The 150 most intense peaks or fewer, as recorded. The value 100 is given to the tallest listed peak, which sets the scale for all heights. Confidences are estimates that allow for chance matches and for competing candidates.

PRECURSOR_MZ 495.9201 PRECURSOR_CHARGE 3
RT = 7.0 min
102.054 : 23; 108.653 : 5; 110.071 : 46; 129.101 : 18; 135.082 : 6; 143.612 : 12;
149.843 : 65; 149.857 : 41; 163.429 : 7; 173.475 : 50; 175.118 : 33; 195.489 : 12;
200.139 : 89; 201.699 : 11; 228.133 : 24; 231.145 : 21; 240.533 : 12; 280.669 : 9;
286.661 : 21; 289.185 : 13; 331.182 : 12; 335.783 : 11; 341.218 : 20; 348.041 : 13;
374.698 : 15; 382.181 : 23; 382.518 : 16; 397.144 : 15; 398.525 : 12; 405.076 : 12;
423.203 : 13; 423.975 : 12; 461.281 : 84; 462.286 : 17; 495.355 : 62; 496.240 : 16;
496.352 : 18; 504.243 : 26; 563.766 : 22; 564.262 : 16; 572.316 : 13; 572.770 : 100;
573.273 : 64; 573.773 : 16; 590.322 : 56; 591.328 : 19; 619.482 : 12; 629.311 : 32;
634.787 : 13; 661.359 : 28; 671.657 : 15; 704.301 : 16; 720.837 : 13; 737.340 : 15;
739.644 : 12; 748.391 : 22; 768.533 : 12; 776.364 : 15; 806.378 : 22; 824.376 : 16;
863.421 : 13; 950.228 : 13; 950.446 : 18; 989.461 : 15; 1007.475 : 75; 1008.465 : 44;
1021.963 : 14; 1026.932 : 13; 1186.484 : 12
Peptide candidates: {"NLIHGSDSAESAKR at M+1": "very strong"}
Calculated monoisotopic mass: 1483.7379 Da
Intensity explained: 62%
Backbone bonds with an ion: 10 of 13
Protein match: nucleoside-diphosphate kinase (cgd4_1940, F0X475)
Residues: 113-126
Protein's organism: Cryptosporidium parvum
Order taken from the database: N1-L2, S11-K13
Peak annotations:
y_1: 175.118
y_4: 461.281
y_4²⁺: 231.145
y_5: 590.322
y_6: 661.359
y_6²⁺: 331.182
y_7: 748.391
y_7²⁺: 374.698
y_8: 863.421
y_9: 950.446
y_10: 1007.475
y_10²⁺: 504.243
y_11²⁺: 572.770
y_11³⁺: 382.181
y_12²⁺: 629.311
b_2: 228.133
b_3: 341.218
b_8: 824.376
y_5-H2O: 572.316
y_5-H2O²⁺: 286.661
y_8-H2O²⁺: 423.203
y_10-H2O: 989.461
y_11-H2O²⁺: 563.766
b_8-H2O: 806.378
a_2: 200.139
int. HGSD: 397.144
immonium E: 102.054
immonium H: 110.071
y_11³⁺+i: 382.518
y_4+i: 462.286
y_11-H2O²⁺+i: 564.262
y_11²⁺+i: 573.273
y_11²⁺+2i: 573.773
y_5+i: 591.328

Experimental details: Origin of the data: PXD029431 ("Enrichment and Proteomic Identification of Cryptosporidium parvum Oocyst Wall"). The origin of the sample is Cryptosporidium parvum. Sample conditions: strain: IId (subtype A19G1); material: oocyst wall (after excystation); extract: SDS/urea lysate, tryptic peptides. The digesting enzyme was trypsin. Spectra were acquired by HCD fragmentation; the instrument was Orbitrap Fusion.